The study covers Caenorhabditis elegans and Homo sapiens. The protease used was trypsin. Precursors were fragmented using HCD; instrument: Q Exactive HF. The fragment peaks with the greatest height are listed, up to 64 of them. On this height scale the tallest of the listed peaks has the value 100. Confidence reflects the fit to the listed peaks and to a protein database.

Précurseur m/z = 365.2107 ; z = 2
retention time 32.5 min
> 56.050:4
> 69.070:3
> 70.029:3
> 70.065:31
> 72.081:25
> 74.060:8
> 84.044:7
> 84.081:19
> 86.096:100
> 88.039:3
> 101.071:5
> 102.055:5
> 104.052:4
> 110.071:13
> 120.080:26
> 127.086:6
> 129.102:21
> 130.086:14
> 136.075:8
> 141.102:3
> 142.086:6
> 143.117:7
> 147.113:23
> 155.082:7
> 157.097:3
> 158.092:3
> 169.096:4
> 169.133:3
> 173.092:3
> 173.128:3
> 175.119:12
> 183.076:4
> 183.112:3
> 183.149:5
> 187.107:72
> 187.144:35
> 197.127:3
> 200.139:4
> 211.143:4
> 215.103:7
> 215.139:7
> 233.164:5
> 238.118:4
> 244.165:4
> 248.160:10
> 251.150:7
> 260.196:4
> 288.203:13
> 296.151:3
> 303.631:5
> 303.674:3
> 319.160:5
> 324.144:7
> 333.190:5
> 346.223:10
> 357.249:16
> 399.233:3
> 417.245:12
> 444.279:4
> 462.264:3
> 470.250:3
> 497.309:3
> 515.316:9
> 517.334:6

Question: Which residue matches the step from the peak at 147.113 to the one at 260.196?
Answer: The observed gap, 113.083, agrees with the residue mass of leucine or isoleucine (L/I), 113.084.

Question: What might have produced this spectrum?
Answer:
* DVASPLK - high, 98%

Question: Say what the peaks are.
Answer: {"86.096": "L/I immonium", "187.107": "a2", "70.065": "P immonium", "72.081": "V immonium", "147.113": "y1", "129.102": "y1-H2O", "84.081": "K-NH3 immonium", "357.249": "y3", "130.086": "y1-NH3", "515.316": "y5", "215.103": "b2", "183.149": "internal PL-CO", "444.279": "y4", "260.196": "y2", "211.143": "internal PL", "88.039": "a1", "497.309": "y5-H2O"}